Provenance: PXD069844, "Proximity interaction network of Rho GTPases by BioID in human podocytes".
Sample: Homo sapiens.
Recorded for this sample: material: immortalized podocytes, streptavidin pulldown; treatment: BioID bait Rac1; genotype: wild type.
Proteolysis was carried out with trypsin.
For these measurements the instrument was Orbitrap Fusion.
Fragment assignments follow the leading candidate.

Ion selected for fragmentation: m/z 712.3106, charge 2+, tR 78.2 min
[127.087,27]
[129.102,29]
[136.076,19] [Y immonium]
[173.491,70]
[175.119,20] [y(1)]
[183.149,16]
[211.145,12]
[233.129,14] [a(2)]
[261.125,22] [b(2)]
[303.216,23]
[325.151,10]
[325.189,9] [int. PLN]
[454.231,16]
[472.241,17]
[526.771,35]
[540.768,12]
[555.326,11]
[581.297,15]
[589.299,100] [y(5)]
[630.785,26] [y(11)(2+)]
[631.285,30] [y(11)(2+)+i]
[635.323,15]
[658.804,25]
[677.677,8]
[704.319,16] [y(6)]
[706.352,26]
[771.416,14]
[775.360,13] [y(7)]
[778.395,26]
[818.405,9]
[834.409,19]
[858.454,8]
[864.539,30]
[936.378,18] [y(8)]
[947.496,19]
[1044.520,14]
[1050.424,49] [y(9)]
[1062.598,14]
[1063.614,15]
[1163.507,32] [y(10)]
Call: YPLNC(cm)ADPTSER (confidence 99%)
Calculated mass: 1422.6085 Da
Mass error: -1.3 ppm
Intensity explained: 41%
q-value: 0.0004
Protein's organism: Homo sapiens
Neutral mass: 1422.607 Da